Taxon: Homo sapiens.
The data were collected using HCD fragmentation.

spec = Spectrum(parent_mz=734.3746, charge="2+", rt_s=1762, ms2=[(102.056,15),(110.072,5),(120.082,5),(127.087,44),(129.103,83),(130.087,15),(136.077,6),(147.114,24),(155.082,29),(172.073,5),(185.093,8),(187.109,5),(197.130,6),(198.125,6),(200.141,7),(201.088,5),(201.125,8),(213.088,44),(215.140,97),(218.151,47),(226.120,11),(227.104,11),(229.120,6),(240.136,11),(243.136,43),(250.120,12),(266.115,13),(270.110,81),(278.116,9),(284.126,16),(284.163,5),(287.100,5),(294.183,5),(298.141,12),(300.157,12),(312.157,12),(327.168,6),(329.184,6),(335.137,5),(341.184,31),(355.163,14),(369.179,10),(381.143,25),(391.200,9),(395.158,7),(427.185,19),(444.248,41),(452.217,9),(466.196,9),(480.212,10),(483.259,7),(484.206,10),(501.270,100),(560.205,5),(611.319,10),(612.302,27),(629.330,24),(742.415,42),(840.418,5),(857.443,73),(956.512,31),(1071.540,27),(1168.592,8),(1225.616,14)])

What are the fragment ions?
- y1 +K, 147.114
- y2 +A, 218.151
- y4 +PE, 444.248
- y5 +G, 501.270
- y6 +Q, 629.330
- y7 +L, 742.415
- y8 +D, 857.443
- y9 +V, 956.512
- y10 +D, 1071.540
- y11 +P, 1168.592
- y12 +G, 1225.616
- b2 +LE, 243.136
- b3 +G, 300.157
- y1-H2O, 129.103
- y1-NH3, 130.087
- y2-H2O, 200.141
- y2-NH3, 201.125
- y3-H2O, 329.184
- y5-H2O, 483.259
- y6-H2O, 611.319
- y6-NH3, 612.302
- y8-NH3, 840.418
- a2, 215.140
- GP-CO internal, 127.087
- GP internal, 155.082
- PD-CO internal, 185.093
- EA internal, 201.088
- PD internal, 213.088
- PE internal, 227.104
- DL internal, 229.120
- EGP-H2O internal, 266.115
- GPD internal, 270.110
- EGP internal, 284.126
- PEA internal, 298.141
- PDV internal, 312.157
- GPEA internal, 355.163
- GPDV internal, 369.179
- PDVD internal, 427.185
- immonium E, 102.056

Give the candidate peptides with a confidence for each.
LEGPDVDLQGPEAK
Conf.: almost certain

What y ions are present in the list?
y1, y2, y4, y5, y6, y7, y8, y9, y10, y11 and y12.

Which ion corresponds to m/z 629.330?
m/z 629.330 corresponds to y6, i.e. the last 6 residues (QGPEAK), charge 1+.

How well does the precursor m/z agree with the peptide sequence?
Using the theoretical m/z of 734.3699, one obtains an error of +6.4 ppm.

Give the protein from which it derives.
Neuroblast differentiation-associated protein AHNAK (AHNAK, Q09666), residues 5217 to 5230.